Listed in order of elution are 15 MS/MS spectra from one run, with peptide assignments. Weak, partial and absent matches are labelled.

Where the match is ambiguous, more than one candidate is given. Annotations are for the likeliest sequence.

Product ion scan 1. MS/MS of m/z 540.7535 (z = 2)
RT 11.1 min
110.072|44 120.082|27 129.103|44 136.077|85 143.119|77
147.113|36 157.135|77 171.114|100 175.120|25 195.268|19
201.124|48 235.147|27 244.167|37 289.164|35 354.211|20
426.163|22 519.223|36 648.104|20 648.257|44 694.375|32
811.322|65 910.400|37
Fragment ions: immonium Y 136.077; a2 143.119; b2 171.114; y1 175.120; y2 289.164; y4 519.223; y5 648.257; y6 811.322; y7 910.400
Proposed peptide: AVVYEN[Deamidated]DNR
Estimated probability: 0.90
Other contenders: AVVYENDN[Deamidated]R, probability 0.05

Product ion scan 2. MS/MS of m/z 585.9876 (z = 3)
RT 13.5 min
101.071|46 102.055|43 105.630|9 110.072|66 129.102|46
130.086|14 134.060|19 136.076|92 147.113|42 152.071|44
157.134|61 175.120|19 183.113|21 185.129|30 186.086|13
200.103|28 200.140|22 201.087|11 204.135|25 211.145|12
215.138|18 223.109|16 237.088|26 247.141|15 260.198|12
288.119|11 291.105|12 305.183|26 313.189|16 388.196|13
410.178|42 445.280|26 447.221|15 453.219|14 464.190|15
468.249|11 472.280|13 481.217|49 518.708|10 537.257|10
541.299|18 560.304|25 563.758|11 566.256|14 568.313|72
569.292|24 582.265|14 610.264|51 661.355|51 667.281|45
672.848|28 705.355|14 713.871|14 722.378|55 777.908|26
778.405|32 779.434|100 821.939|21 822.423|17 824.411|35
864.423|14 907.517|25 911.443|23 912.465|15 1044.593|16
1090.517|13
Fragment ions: immonium Q 101.071; immonium H 110.072; y1-H2O 129.102; y1-NH3 130.086; immonium Y 136.076; y1 147.113; a2 157.134; b2 185.129; y2 204.135; y3 305.183; b3 313.189; y4 468.249; y5 569.292; y12++ 672.848; y13-NH3++ 713.871; y13++ 722.378; y14-NH3++ 777.908; y14-NH3++ isotope 778.405; y7 779.434; y15++ 821.939; y8 907.517; y9 1044.593
Proposed peptide: IAQVAN[Deamidated]NHKPLTYTGK
Estimated probability: 0.50
Other contenders: IAQVANN[Deamidated]HKPLTYTGK, probability 0.45

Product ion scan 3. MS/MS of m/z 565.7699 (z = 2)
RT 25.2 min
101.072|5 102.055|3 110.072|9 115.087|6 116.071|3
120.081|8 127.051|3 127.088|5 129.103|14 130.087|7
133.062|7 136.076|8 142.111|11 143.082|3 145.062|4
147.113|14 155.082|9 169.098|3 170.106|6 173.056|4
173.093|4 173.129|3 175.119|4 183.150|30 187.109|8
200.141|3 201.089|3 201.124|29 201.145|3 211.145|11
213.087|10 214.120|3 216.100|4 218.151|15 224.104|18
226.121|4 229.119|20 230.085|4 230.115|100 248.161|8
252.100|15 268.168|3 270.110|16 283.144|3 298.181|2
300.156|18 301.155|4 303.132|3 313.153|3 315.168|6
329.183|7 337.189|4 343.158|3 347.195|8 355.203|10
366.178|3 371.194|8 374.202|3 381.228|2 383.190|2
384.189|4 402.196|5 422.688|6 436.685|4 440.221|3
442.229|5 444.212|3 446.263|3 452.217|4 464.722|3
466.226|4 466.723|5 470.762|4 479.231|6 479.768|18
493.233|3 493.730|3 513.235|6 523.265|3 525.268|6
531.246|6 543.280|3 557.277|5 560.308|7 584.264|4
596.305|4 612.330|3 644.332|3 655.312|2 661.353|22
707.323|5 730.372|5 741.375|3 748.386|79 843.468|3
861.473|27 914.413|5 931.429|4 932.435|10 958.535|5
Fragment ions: immonium E 102.055; y1 133.062; a2 201.124; y2-NH3 213.087; int(AAA) 214.120; b2 229.119; y2 230.115; y3-H2O 283.144; b3 300.156; y3 301.155; int(AAAT) 315.168; b4 371.194; b5 442.229; b6-H2O 525.268; b6 543.280; b7-H2O 596.305
Proposed peptide: DLAAATAESAPN
Estimated probability: 0.99

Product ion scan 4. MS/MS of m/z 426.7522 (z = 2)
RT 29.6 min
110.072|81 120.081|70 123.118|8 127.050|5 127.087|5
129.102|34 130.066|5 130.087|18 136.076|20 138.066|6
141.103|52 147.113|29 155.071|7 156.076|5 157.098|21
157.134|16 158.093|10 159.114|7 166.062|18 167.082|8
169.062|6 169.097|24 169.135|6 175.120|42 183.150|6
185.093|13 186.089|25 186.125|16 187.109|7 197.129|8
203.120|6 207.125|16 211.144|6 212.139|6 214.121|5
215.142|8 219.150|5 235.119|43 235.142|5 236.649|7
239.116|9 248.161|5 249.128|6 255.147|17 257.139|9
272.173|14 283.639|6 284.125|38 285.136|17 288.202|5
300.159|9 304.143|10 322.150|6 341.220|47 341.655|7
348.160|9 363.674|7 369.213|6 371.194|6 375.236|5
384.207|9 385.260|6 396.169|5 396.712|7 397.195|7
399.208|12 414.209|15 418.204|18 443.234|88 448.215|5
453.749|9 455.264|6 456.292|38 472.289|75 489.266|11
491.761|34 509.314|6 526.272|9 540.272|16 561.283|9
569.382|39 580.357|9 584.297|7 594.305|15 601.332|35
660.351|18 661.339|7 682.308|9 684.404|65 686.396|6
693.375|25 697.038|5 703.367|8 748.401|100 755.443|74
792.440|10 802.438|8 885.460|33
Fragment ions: a2 141.103; y1-NH3 158.093; b2 169.097; y1 175.120; y2-NH3 255.147; y2 272.173; b3 284.125; int(ADI) 300.159; y7-H2O++ 369.213; int(ADIA) 371.194; y3 385.260; y4 456.292; y5 569.382; y6 684.404; y7 755.443
Proposed peptide: PADIAIPR
Estimated probability: 0.99

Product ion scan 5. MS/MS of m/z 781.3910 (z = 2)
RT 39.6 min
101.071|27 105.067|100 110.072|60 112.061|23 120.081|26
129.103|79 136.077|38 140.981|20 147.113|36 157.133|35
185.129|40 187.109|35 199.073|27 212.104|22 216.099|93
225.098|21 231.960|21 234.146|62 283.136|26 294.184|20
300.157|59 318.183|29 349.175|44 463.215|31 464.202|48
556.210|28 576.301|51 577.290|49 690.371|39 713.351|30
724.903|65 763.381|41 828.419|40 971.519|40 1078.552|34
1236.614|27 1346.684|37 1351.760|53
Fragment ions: immonium Q 101.071; y1-H2O 129.103; y1 147.113; b2-NH3 199.073; b2 216.099; y2 234.146; y3 349.175; y4 464.202; y5 577.290; y6 690.371; y12 1346.684
Proposed peptide: SQNDQSVLILN[Deamidated]DSK
Estimated probability: 0.98

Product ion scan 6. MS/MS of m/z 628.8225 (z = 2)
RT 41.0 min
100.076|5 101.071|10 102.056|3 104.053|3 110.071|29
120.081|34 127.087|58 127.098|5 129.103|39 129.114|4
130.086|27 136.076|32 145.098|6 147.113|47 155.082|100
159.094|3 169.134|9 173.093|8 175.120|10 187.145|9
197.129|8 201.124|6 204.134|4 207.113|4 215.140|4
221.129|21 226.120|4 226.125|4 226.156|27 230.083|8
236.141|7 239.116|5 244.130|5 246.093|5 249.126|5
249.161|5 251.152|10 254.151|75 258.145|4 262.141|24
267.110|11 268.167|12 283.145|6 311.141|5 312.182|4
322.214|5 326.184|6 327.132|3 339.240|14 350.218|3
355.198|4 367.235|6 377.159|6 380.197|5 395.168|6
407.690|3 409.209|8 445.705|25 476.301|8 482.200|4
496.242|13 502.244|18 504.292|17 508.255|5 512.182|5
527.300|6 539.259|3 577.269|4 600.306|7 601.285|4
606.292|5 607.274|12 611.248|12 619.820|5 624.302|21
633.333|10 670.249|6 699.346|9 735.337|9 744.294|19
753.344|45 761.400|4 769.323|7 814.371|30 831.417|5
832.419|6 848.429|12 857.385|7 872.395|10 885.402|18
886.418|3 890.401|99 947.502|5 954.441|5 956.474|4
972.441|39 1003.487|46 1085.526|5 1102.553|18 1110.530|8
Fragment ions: immonium Q 101.071; immonium E 102.056; immonium H 110.071; immonium F 120.081; a2 127.087; y1-H2O 129.103; y1-NH3 130.086; y1 147.113; b2 155.082; int(PV-CO) 169.134; int(PV) 197.129; a3 226.156; b3-H2O 236.141; int(HE-CO) 239.116; y2-H2O 244.130; int(IH) 251.152; b3 254.151; y2 262.141; int(HE) 267.110; a4 339.240; int(VIH) 350.218; b4 367.235; int(HEQ-H2O) 377.159; int(HEQ) 395.168; y3 409.209; y7++ 445.705; a5 476.301; int(HEQS) 482.200; y4 496.242; y8++ 502.244; b5 504.292; int(IHEQ) 508.255; y10++ 600.306; y5-H2O 606.292; y5-NH3 607.274; y5 624.302; b6 633.333; y6-H2O 735.337; y6 753.344; b7 761.400; b8 848.429; y7-H2O 872.395; y7 890.401; y8 1003.487; y9-NH3 1085.526; y9 1102.553; b10 1110.530
Proposed peptide: GPVIHEQSFDK
Estimated probability: 0.99

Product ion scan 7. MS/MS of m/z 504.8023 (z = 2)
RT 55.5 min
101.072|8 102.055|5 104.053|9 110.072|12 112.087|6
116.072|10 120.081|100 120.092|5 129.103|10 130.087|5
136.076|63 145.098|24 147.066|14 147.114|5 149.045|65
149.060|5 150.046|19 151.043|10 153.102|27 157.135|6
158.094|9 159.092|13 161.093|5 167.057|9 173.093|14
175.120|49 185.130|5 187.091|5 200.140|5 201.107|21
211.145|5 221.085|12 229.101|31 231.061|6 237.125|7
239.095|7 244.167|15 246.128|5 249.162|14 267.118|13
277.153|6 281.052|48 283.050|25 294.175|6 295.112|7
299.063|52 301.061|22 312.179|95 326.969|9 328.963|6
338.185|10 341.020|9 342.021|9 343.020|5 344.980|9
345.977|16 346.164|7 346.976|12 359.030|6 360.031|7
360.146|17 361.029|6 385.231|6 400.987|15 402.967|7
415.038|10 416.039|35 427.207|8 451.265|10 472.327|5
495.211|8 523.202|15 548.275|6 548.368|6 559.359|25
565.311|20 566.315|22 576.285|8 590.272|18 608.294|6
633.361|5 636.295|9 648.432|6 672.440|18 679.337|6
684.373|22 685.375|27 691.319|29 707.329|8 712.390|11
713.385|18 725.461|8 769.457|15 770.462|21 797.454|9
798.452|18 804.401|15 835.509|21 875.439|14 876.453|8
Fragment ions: immonium R-NH3 112.087; immonium Y 136.076; a2 145.098; y1-NH3 158.094; b2 173.093; y1 175.120; y4 472.327; y5 559.359; y6 672.440; y7 835.509
Proposed peptide: TAYLSAILR via the M+1 peak
Estimated probability: 0.85

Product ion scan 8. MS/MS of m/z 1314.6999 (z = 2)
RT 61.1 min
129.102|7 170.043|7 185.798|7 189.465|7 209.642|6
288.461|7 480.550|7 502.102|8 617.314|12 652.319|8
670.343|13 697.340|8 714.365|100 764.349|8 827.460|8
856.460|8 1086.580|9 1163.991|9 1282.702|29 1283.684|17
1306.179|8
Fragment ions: y5 617.314; b7-H2O 670.343; y6-NH3 697.340; y6 714.365; y7 827.460; y10 1086.580; y12 1282.702
Proposed peptide: LTESGLSITEWKPVTGTLPPMNQK via the M+1 peak
Estimated probability: 0.60

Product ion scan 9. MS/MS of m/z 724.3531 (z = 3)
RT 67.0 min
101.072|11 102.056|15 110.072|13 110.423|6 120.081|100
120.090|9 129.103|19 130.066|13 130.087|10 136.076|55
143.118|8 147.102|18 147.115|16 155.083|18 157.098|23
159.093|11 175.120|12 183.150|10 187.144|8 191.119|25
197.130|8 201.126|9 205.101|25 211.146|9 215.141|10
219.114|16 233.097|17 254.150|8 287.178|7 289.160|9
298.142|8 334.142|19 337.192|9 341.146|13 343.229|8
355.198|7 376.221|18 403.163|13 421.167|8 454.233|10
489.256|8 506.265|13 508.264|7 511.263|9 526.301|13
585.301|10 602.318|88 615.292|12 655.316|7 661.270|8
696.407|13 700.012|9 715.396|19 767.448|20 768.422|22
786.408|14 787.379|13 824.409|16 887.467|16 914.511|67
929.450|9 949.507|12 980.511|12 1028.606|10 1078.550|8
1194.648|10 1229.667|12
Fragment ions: immonium Q 101.072; immonium E 102.056; immonium F 120.081; y1-H2O 129.103; y1-NH3 130.087; immonium Y 136.076; y1 147.115; a2 205.101; b2 233.097; b3 334.142; int(PDQ) 341.146; y3 376.221; int(PDQI) 454.233; y5-NH3 585.301; y5 602.318; y6 715.396; b7 787.379; b9 929.450; y8 949.507; y9 1078.550
Proposed peptide: TMTPDQIAAYESFIPETQK via the M+1 peak
Estimated probability: 0.99

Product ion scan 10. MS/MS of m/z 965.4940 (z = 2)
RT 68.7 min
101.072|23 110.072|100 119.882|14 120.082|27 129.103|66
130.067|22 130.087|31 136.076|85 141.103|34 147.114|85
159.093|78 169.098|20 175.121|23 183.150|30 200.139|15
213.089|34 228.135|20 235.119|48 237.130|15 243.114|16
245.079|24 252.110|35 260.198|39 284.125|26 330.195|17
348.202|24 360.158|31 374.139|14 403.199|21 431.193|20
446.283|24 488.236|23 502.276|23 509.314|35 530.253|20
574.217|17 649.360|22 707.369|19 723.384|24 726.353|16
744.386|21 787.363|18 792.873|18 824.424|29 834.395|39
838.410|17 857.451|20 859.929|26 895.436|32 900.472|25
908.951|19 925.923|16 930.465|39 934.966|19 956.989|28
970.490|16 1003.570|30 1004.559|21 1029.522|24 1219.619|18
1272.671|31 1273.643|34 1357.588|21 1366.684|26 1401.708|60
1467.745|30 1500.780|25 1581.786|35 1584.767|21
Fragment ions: immonium Q 101.072; immonium H 110.072; immonium F 120.082; y1-H2O 129.103; y1-NH3 130.087; immonium Y 136.076; y1 147.114; immonium W 159.093; a2 183.150; y2 260.198; b3-H2O 330.195; b3 348.202; y3 446.283; y13++ 859.929; y6 900.472; b8 930.465; b9 1029.522; y9 1219.619; y10 1366.684; y11 1467.745; y12 1581.786
Proposed peptide: LPHNTFGYVYYQWLK via the M+1 peak
Estimated probability: 0.99

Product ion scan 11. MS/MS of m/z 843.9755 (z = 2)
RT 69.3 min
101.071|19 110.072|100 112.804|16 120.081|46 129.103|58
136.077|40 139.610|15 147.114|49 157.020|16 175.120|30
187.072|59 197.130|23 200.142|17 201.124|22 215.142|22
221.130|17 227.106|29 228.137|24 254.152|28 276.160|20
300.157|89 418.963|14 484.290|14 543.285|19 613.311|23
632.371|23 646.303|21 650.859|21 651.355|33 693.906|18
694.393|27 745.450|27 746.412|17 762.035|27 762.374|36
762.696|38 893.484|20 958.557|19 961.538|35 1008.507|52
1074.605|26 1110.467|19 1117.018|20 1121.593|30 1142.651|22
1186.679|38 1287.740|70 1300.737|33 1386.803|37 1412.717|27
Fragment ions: y1-H2O 129.103; y1 147.114; b2 187.072; y2 276.160; b3 300.157; y5 632.371; y12++ 693.906; y6 745.450; y8 958.557; y10 1186.679; y11 1287.740; y12 1386.803
Proposed peptide: EGIVTDLNVLKDLEK via the M+1 peak
Estimated probability: 0.99

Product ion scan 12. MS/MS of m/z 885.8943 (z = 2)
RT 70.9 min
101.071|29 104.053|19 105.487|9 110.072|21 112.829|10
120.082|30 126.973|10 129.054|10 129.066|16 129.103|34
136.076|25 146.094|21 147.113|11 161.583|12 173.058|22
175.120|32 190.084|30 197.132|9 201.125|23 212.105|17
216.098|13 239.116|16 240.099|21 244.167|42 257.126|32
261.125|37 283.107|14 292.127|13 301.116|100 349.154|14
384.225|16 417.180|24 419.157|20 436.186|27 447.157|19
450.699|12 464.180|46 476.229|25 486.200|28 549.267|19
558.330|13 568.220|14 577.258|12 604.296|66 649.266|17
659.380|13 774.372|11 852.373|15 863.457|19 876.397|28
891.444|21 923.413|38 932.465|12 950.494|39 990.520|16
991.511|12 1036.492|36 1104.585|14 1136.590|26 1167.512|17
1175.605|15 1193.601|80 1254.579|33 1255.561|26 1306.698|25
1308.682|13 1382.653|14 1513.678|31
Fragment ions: a1 101.071; immonium M 104.053; immonium F 120.082; y1 175.120; b2-H2O 239.116; b2-NH3 240.099; b2 257.126; y3 476.229; y6 852.373; prec-H2O++ 876.397; y7 923.413; y8 1036.492; y9 1167.512; y10 1254.579; y11 1382.653; y12 1513.678
Proposed peptide: QQMQSMLANFDWDR via the M+1 peak
Estimated probability: 0.99

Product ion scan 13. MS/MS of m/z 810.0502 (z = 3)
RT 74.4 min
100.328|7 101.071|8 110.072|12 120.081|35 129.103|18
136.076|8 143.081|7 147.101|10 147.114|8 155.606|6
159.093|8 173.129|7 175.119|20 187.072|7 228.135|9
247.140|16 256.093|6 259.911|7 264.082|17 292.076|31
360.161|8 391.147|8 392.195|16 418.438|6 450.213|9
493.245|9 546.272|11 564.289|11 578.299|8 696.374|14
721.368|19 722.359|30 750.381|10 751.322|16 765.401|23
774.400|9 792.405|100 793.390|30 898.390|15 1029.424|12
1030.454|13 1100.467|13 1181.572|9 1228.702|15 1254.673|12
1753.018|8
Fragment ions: immonium Q 101.071; immonium F 120.081; immonium W 159.093; y1 175.119; y4 450.213; y6 751.322; y7 898.390; y8 1029.424; y9 1100.467
Proposed peptide: IGNN[Deamidated]QLNKNPSFAMFWDSMGR
Estimated probability: 0.20
Other contenders: IGNNQLNKNPSFAMFWDSMGR via the M+1 peak, probability 0.20; IGN[Deamidated]NQLNKNPSFAMFWDSMGR, probability 0.15; IGNNQLNKN[Deamidated]PSFAMFWDSMGR, probability 0.15

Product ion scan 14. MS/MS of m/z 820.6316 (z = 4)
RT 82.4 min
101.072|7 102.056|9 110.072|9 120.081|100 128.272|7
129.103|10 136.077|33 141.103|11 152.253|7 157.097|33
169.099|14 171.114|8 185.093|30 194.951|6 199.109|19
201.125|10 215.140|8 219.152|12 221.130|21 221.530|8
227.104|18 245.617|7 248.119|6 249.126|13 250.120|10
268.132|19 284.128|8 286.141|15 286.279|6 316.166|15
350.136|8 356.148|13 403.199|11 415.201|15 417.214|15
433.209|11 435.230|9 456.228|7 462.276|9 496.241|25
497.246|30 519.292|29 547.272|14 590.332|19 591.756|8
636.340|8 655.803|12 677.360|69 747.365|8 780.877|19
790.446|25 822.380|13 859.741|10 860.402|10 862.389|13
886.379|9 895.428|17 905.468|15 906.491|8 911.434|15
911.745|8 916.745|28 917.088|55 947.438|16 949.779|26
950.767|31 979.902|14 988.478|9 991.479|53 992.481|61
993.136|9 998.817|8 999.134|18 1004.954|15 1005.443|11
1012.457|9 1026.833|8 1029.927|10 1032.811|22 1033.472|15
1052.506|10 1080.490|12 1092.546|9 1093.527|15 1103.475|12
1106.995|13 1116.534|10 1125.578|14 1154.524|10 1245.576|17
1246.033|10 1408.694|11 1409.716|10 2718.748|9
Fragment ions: immonium E 102.056; immonium H 110.072; immonium F 120.081; immonium Y 136.077; a2 157.097; b2 185.093; b3-H2O 268.132; b3 286.141; b4-H2O 415.201; b4 433.209; y4 462.276; y5 519.292; y6 590.332; y7 677.360; y8 790.446; y17++ 862.389; y9 905.468; y27+++ 916.745; y19++ 947.438; y28+++ 949.779; y21++ 1080.490; y22-H2O++ 1106.995; y11 1125.578
Proposed peptide: SPTFVGDLTMAHEGIVGGAEFGYDISAGSISR and a calcium ion in place of two protons (+37.947 Da), position not fixed by the fragments
Estimated probability: 0.40

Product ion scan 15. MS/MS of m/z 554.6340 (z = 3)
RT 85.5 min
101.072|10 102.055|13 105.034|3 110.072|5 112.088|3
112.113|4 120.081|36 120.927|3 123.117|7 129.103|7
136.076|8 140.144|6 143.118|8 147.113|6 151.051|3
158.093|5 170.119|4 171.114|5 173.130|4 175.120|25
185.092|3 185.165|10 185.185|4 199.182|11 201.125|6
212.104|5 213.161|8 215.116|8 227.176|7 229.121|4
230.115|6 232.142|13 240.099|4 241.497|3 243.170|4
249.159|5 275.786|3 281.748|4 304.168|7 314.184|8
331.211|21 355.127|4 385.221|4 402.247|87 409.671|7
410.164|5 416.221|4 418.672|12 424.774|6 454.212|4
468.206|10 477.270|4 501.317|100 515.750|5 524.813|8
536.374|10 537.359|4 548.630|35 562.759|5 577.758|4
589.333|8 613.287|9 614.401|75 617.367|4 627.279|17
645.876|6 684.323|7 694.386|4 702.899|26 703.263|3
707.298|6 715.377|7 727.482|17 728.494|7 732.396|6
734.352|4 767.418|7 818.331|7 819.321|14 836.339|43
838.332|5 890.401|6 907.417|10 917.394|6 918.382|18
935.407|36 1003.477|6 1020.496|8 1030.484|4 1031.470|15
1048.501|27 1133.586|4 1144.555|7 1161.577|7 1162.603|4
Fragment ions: a1 101.072; immonium E 102.055; immonium R-NH3 112.088; int(VA-CO) 143.118; y1-NH3 158.093; int(VA) 171.114; y1 175.120; int(VL-CO) 185.165; int(LL-CO) 199.182; int(VL) 213.161; y2-NH3 215.116; int(LL) 227.176; a2 230.115; y2 232.142; b2-H2O 240.099; y3-NH3 314.184; y3 331.211; b3-NH3 355.127; y4-NH3 385.221; y4 402.247; b4-NH3 468.206; int(E[Cation:Na]VLL) 477.270; y5 501.317; y10++ 524.813; prec-H2O+++ 548.630; y11++ 589.333; y6 614.401; y12++ 645.876; y13-NH3++ 694.386; y13++ 702.899; y7 727.482; y14++ 767.418; b7-H2O 818.331; b7-NH3 819.321; b7 836.339; a8 907.417; b8-H2O 917.394; b8-NH3 918.382; b8 935.407; a9 1020.496; b9-H2O 1030.484; b9-NH3 1031.470; b9 1048.501; a10 1133.586; b10-NH3 1144.555; b10 1161.577
Proposed peptide: QENLEAEVLLVAVGR with a sodium ion in place of a proton (+21.982 Da) (unlocalised)
Estimated probability: 0.90

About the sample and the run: The biological material was derived from Saccharomyces cerevisiae. The sample: material: mitochondria; genotype: wild type; method: Orbitrap Exploris 480, DDA positive mode. The protein sample was treated with trypsin for digestion. Fragmentation was done with HCD.